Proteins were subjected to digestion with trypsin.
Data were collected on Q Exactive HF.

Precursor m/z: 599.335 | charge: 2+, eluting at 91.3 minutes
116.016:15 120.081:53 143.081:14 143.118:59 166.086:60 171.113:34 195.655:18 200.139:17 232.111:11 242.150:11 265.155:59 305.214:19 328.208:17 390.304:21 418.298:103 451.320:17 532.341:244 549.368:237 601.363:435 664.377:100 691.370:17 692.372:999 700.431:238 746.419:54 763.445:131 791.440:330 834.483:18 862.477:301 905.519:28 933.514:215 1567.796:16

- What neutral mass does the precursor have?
  1196.655 Da, calculated as (m/z − 1.00728) × 2.

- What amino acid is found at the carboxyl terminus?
  Phenylalanine, F.

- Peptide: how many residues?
  Length: 8 residues.

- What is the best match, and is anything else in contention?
  (+304.21)-INC(+57.02)VAAVF (firm, 99%)

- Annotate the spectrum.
  y1+ 166.09, y2+ 265.16, b1+ 418.30, b2+ 532.34, b3+ 692.37, b4+ 791.44, b5+ 862.48, b6+ 933.51, a1+ 390.30, a3+ 664.38, a4+ 763.45, a5+ 834.48, a6+ 905.52, internal AA 143.08, internal VA-CO 143.12, internal VA 171.11, internal VAA 242.15, immonium F 120.08, whole tag 305.21

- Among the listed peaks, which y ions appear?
  y1 and y2.